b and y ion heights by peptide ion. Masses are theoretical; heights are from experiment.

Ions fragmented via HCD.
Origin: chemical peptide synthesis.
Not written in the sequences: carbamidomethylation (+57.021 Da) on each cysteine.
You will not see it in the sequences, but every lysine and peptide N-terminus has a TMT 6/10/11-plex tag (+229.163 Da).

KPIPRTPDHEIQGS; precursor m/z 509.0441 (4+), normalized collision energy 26
106.050 8 y1
163.071 13 y2
291.130 7 y3
294.218 4 b1(2+)
399.286 1 b3(2+)
455.287 13 b8(3+)
500.973 21 b9(3+)
543.987 100 b10(3+)
581.682 65 b11(3+)
624.368 28 b12(3+)
643.375 5 b13(3+)
682.427 3 b8(2+)
750.956 1 b9(2+)
815.477 3 b10(2+)
872.020 1 b11(2+)

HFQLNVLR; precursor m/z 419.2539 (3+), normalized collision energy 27
175.119 17 y1
184.118 8 b1(2+)
257.652 9 b2(2+)
288.203 19 y2
321.682 100 b3(2+)
367.229 88 b1
371.732 1 y6(2+)
378.224 12 b4(2+)
387.271 24 y3
435.245 16 b5(2+)
445.266 2 y7(2+)
484.779 4 b6(2+)
501.314 81 y4
514.298 47 b2
614.398 71 y5
642.356 30 b3
742.457 11 y6
755.440 3 b4
869.483 2 b5
889.525 1 y7

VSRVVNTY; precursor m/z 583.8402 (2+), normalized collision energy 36
182.081 56 y1
283.129 78 y2
329.239 53 b1
336.224 19 b4(2+)
385.758 33 b5(2+)
397.172 8 y3
416.271 14 b2
442.779 100 b6(2+)
493.303 75 b7(2+)
572.372 17 b3
671.440 8 b4
751.410 8 y6
770.509 17 b5
838.442 56 y7
884.552 22 b6
985.599 3 b7

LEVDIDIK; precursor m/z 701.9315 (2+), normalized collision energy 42
343.254 50 b1
376.276 81 y1
472.297 87 b2
489.360 100 y2
571.365 21 b3
604.387 26 y3
686.392 93 b4
717.471 26 y4
799.476 12 b5
832.498 15 y5
914.503 70 b6
931.566 11 y6
1027.587 7 b7
1060.609 9 y7